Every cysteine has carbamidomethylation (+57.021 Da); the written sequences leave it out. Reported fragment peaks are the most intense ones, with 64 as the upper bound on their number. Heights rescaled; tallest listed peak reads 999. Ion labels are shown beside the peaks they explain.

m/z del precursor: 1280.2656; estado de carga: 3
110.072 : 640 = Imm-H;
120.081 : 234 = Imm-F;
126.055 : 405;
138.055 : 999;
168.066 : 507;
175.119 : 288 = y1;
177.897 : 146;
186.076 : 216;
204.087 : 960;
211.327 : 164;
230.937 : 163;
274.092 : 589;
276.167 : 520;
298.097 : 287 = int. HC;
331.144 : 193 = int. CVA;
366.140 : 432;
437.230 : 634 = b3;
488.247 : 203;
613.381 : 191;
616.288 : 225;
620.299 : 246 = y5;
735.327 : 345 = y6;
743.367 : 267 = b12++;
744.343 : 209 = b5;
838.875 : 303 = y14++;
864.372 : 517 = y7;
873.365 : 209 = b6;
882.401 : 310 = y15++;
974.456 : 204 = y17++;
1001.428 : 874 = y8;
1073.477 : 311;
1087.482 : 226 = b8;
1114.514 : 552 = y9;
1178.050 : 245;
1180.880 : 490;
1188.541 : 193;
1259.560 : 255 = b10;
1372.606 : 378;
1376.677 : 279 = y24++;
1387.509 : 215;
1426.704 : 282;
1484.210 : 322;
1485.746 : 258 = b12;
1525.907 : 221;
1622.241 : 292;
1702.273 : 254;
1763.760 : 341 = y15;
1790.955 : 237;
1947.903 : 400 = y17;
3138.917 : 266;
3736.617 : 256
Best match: WIHCFEDVTAIIFCVALSGYDQVLHEDETTNR
Confidence: 0.90
Elemental formula: C170H252N44O54S2; Calculated monoisotopic mass: 3837.7767 Da; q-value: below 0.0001; Taxon: Mus musculus; Measured neutral mass: 3837.775 Da; Order not shown by the fragments: W1-H3, C4-F5, D7-V8, T9-A10, F13-V15, A16-L17, G19-V23, E28-N31

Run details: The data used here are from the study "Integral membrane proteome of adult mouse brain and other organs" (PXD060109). The specimen is from Mus musculus. Experimental condition: genotype: wild type; material: forebrain; extract: integral membrane fraction (carbonate-extracted); time: adult. The digestion used trypsin.